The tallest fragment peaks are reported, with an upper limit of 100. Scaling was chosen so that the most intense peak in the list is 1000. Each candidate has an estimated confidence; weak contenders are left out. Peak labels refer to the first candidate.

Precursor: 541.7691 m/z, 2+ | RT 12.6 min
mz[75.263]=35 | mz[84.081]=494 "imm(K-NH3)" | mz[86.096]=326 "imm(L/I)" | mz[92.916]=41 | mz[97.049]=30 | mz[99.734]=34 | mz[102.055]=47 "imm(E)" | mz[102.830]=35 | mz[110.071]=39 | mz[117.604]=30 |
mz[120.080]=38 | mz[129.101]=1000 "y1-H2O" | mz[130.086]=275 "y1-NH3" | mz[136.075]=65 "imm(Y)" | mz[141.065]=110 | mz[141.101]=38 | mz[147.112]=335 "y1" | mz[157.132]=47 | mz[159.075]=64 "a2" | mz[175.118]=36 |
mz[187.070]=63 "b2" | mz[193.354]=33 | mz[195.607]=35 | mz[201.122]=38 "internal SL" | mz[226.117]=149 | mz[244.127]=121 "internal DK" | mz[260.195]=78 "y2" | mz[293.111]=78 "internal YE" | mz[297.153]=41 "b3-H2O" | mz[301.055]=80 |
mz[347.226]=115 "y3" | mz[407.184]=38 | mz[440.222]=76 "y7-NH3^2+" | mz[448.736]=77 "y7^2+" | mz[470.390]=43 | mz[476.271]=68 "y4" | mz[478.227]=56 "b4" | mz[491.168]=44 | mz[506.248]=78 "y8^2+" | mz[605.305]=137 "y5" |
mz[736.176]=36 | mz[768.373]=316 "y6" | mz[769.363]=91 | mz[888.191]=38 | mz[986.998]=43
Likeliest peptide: ADKYEESLK
Certainty: 0.99
PTMs: none
Elemental formula: C47H75N11O18
Mass error: -5.1 ppm
Cleavages seen: 8 of 8
Source protein: FlgO domain-containing protein (NITMOv2_1088, A0A0K2G9I6)
Protein positions: 27-35
Termini: one end was not made by the enzyme

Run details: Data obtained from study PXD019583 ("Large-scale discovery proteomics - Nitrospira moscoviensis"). Source organism: Nitrospira moscoviensis. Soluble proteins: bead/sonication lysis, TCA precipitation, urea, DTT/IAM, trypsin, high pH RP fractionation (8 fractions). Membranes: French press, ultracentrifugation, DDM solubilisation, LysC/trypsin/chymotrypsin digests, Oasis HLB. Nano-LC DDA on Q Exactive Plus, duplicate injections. The sample: run type: fraction series; strain: M-1; genome: NZ_CP011801.1; material: cells; medium: NOB mineral salts medium with nitrite; setting: membrane bioreactor, steady state; extract: soluble protein fraction, high pH reversed-phase fractionated; fraction: high pH fraction 1. The proteins had been digested by trypsin.